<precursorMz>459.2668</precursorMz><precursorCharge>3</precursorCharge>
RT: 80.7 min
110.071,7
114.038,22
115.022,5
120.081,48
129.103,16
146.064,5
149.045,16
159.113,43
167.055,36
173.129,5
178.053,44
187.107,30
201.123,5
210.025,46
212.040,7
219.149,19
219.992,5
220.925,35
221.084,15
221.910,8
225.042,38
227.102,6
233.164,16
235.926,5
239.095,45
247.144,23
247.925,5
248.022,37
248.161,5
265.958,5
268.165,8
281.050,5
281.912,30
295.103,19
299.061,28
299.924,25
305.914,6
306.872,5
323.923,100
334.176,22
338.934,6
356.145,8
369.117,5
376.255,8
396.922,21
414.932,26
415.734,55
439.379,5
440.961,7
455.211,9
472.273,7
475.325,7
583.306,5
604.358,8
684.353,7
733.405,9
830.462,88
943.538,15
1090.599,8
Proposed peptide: VSVFLPEEVKTK
Estimated probability: 99%
Other candidates: none close
Mods: none | Elemental formula: C64H106N14O19 | Error: +2.0 ppm
Explained peaks: [(120.081, "immonium F"), (129.103, "y1-H2O"), (159.113, "a2"), (187.107, "b2"), (248.161, "y2"), (268.165, "b3-H2O"), (334.176, "internal SVF"), (356.145, "internal PEE"), (376.255, "y3"), (415.734, "y7^2"), (455.211, "internal PEEV"), (472.273, "y8^2"), (475.325, "y4"), (583.306, "internal PEEVK"), (604.358, "y5"), (684.353, "internal PEEVKT"), (733.405, "y6"), (830.462, "y7"), (943.538, "y8"), (1090.599, "y9")]

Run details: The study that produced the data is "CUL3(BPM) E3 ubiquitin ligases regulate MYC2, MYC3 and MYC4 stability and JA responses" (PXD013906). Sample species: Arabidopsis thaliana. Sample conditions: material: seedlings; genotype: 35S:GFP-BPM6 overexpression; extract: co-immunoprecipitation. Enzyme used for proteolysis: trypsin. What were the spectra measured on? Q Exactive.